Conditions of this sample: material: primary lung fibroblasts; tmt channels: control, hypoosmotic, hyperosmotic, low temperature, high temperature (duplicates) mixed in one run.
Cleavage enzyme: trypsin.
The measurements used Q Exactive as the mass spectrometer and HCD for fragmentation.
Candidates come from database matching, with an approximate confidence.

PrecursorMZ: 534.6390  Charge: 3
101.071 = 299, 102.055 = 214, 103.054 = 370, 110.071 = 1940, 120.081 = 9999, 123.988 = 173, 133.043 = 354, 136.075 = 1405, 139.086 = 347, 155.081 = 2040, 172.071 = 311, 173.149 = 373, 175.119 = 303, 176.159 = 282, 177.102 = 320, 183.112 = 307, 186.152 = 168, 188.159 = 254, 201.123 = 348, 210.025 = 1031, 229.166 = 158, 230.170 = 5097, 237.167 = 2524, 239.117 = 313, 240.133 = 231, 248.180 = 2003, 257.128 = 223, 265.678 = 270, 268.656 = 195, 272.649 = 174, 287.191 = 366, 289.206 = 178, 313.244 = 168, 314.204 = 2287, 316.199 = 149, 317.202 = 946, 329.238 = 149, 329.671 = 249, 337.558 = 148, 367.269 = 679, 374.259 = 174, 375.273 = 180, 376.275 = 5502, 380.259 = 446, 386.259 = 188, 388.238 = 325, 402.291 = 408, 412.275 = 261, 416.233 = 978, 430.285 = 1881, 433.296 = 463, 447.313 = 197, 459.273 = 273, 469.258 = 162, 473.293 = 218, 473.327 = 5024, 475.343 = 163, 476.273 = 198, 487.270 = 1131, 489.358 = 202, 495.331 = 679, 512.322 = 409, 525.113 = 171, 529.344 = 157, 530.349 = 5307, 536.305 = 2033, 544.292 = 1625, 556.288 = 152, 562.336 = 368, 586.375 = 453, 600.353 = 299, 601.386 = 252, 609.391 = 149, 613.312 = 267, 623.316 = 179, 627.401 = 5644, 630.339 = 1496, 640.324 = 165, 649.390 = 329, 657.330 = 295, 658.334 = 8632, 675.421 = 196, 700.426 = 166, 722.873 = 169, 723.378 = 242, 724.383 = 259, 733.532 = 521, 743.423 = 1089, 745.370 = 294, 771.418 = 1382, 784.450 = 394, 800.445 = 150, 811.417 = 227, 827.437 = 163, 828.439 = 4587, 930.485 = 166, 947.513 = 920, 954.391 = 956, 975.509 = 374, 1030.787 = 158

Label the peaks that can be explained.
E immonium 102.06; F immonium 120.08; PG internal 155.08; GN internal 172.07; whole tag 230.17; y2++ 237.17; y3++ 265.68; b1 287.19; y4++ 314.20; y1 376.28; a2 388.24; b2 416.23; a3 459.27; b3-H2O 469.26; y2 473.33; b3 487.27; y3 530.35; b4 544.29; y4-H2O 609.39; y4 627.40; a5 630.34; b5-H2O 640.32; b5 658.33; a6 743.42; b6 771.42; a7 800.45; b7-NH3 811.42; b7 828.44; a8 947.51; b8 975.51

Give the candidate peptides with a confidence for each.
#1 (tmt)-GEAGNIGFPGPK(tmt) (prob. 99%)

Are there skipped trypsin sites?
It has none.